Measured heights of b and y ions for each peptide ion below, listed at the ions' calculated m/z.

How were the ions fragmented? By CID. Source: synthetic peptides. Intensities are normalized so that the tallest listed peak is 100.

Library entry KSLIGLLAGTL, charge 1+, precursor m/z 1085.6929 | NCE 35
442.302 (3) "b4"
474.292 (1) "y5"
499.324 (4) "b5"
612.408 (22) "b6"
644.398 (2) "y7"
725.492 (45) "b7"
757.482 (3) "y8"
796.529 (74) "b8"
853.551 (34) "b9"
870.566 (3) "y9"
954.598 (100) "b10"
957.598 (2) "y10"

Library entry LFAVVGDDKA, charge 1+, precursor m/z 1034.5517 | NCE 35
332.197 (38) "b3"
333.177 (13) "y3"
431.265 (49) "b4"
448.204 (5) "y4"
505.225 (73) "y5"
530.334 (41) "b5"
587.355 (12) "b6"
604.294 (100) "y6"
702.382 (61) "b7"
703.362 (57) "y7"
774.399 (86) "y8"
817.409 (59) "b8"
921.468 (9) "y9"
945.504 (85) "b9"

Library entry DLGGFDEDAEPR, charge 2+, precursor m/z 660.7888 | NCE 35
229.118 (7) "b2"
272.172 (46) "y2"
286.140 (3) "b3"
343.161 (10) "b4"
358.664 (1) "y6++"
401.214 (17) "y3"
472.251 (15) "y4"
490.230 (18) "b5"
546.733 (100) "y10++"
587.278 (16) "y5"
603.275 (8) "y11++"
605.257 (9) "b6"
716.321 (18) "y6"
734.299 (7) "b7"
831.348 (50) "y7"
849.326 (7) "b8"
920.363 (12) "b9"
978.416 (19) "y8"
1035.438 (15) "y9"
1049.406 (41) "b10"
1092.459 (45) "y10"

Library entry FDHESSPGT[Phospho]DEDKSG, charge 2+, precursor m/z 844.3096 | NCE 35
263.103 (1) "b2"
291.166 (10) "y3"
400.162 (13) "b3"
406.193 (6) "y4"
519.682 (7) "b9++"
529.204 (26) "b4"
535.236 (16) "y5"
580.211 (2) "y11++"
616.236 (22) "b5"
641.717 (3) "b11++"
644.732 (2) "y12++"
650.263 (20) "y6"
699.230 (2) "b12++"
703.268 (57) "b6"
713.262 (46) "y13++"
763.278 (28) "b13++"
770.775 (5) "y14++"
800.321 (9) "b7"
806.794 (100) "b14++"
831.277 (1) "y7"
857.342 (4) "b8"
888.298 (12) "y8"
985.351 (45) "y9"
1072.383 (13) "y10"
1153.383 (11) "b10"
1159.415 (20) "y11"
1282.426 (7) "b11"
1288.458 (2) "y12"
1397.453 (12) "b12"

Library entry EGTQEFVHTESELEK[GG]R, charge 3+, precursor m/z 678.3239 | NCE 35
288.119 (2) "b3"
330.195 (11) "y4++"
394.717 (2) "y5++"
416.178 (1) "b4"
417.257 (52) "y2"
438.233 (31) "y6++"
464.712 (8) "b8++"
502.754 (3) "y7++"
515.235 (2) "b9++"
545.220 (3) "b5"
546.299 (65) "y3"
553.278 (13) "y8++"
579.757 (11) "b10++"
621.807 (65) "y9++"
623.273 (3) "b11++"
659.383 (52) "y4"
671.341 (14) "y10++"
687.794 (2) "b12++"
692.289 (1) "b6"
744.876 (100) "y11++"
788.426 (18) "y5"
791.357 (6) "b7"
808.857 (69) "b14++"
873.426 (11) "y13++"
875.458 (33) "y6"
923.950 (5) "y14++"
928.416 (2) "b8"
929.926 (8) "b15++"
952.461 (5) "y15++"
1004.501 (4) "y7"
1105.548 (6) "y8"
1158.506 (2) "b10"
1242.607 (6) "y9"